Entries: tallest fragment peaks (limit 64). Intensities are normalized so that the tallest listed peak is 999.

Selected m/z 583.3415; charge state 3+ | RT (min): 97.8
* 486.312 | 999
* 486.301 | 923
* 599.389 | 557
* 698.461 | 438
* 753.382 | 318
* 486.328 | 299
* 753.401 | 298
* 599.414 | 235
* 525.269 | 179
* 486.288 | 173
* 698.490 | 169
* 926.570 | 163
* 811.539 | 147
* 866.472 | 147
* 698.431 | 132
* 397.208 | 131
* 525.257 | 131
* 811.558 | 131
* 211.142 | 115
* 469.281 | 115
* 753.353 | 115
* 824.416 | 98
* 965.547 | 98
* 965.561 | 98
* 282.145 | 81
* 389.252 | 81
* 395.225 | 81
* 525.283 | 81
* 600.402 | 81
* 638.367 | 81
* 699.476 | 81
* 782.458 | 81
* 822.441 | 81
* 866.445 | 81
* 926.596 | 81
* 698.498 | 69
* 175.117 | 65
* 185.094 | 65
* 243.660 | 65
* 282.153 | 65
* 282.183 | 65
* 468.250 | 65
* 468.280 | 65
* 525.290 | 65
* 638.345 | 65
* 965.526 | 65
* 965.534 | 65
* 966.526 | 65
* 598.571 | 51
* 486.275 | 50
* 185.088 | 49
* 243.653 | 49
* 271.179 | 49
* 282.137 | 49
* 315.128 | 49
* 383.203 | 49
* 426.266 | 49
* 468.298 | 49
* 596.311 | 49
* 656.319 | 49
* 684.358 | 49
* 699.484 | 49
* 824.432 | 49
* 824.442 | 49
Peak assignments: y4 = 486.301, y5 = 599.389, y6 = 698.461, int(PLADQ) = 525.269, y8 = 926.570, y7 = 811.539, int(PLAD) = 397.208, y4-NH3 = 469.281, b3 = 282.145, y3 = 389.252, b4 = 395.225, y14++ = 782.458, b8 = 822.441, y1 = 175.117, b2 = 185.094, int(APL) = 282.183, y4++ = 243.653, y2-NH3 = 271.179, int(ADQ) = 315.128, y4-H2O = 468.298
Ranked matches: {"[Acetyl]-AAPLADQLDIVIPTIR": "99%"}
Formula: C79H134N20O24 | Calculated mass: 1746.9880 Da | Precursor mass error: +8.4 ppm | Intensity explained: 39% | Neutral mass: 1747.003 Da

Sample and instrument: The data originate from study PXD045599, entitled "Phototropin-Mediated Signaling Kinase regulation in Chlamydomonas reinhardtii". Taxonomy: Chlamydomonas reinhardtii. Phosphoproteomics of Chlamydomonas reinhardtii wild type and phototropin mutant cells to find kinases in the phototropin signaling pathway. Cells were dark acclimated and then exposed to blue light. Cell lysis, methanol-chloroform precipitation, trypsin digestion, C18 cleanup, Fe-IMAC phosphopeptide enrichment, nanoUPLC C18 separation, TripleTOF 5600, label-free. The peptides result from digestion with trypsin. Data were collected on TripleTOF 5600.